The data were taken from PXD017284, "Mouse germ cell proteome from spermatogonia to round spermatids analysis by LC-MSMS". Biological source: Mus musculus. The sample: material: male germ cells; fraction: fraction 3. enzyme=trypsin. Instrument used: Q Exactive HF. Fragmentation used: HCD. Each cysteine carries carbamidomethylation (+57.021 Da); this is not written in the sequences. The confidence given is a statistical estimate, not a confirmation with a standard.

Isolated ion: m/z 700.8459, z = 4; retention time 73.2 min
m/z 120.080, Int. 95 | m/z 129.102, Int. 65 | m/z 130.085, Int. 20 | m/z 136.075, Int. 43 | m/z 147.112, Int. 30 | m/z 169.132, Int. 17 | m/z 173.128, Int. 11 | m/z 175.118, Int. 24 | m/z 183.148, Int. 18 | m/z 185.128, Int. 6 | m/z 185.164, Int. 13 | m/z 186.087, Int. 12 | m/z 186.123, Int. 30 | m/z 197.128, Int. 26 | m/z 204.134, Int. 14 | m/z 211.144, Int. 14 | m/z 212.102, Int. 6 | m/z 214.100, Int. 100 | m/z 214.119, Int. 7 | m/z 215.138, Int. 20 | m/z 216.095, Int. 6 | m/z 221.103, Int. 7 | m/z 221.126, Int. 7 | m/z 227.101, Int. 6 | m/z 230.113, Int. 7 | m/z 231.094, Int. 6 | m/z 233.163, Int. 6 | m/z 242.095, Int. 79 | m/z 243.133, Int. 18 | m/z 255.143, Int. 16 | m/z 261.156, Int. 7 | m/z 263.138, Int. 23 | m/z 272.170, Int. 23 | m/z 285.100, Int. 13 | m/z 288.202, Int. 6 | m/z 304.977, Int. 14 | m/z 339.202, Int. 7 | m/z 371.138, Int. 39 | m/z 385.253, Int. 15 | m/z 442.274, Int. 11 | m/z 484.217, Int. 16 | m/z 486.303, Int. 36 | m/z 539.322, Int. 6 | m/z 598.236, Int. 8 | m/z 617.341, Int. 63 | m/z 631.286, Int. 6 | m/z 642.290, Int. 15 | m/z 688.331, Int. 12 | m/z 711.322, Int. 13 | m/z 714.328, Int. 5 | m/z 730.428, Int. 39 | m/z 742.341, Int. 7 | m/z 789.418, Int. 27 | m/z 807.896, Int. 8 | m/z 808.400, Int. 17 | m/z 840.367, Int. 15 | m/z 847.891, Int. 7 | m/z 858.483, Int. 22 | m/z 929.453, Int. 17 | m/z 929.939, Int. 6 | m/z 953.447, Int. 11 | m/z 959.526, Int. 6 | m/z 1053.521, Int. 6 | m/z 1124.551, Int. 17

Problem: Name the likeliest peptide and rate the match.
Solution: M(+15.99)HQGQLEIDKSPEGQFTQLMTLPR
Certainty: 0.99
Could also be: none close

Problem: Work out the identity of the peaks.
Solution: 120.08: imm. F; 175.12: y1; 221.10: b2-CH4SO; 255.14: y2-NH3; 272.17: y2; 285.10: b2; 385.25: y3; 486.30: y4; 598.24: b5; 617.34: y5; 711.32: b6; 730.43: y6; 840.37: b7; 847.89: b15²⁺; 858.48: y7; 953.45: b8; 959.53: y8